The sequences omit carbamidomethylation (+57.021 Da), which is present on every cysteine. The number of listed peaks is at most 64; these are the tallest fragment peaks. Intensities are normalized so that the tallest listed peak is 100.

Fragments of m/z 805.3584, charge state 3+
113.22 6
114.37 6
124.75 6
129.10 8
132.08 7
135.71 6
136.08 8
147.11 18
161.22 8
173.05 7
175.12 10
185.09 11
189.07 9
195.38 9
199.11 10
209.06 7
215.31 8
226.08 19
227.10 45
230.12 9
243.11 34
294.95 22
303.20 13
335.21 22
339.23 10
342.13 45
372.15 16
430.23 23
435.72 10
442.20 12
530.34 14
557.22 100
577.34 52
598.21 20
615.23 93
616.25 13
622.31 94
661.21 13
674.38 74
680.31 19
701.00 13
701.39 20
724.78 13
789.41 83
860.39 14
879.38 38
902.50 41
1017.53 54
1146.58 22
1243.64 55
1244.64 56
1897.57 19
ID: NQENEPSQEDPEDLDGSVQGVK - 99%
Elemental formula: C97H152N28O44
Precursor error: +0.7 ppm
Intensity explained: 70%
Cleavages seen: 12 of 21
Source protein: Chromatin modification-related protein MEAF6 (MEAF6, Q9HAF1)
Taxon: Homo sapiens
Fragment assignments:
- 557.22: int. PSQED
- 622.31: y12 2+
- 615.23: b5
- 789.41: y8
- 674.38: y7
- 1244.64: y12 13C
- 1243.64: y12
- 1017.53: y10
- 227.10: int. EP
- 342.13: int. EDP
- 902.50: y9
- 243.11: b2
- 1146.58: y11
- 598.21: b5-NH3
- 226.08: b2-NH3
- 147.11: y1
- 372.15: b3
- 530.34: y5
- 303.20: y3
- 442.20: int. EPSQ
- 185.09: int. PS
- 199.11: int. EP-CO
- 129.10: y1-H2O

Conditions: The biological source of the sample is Homo sapiens. Fragmentation by HCD.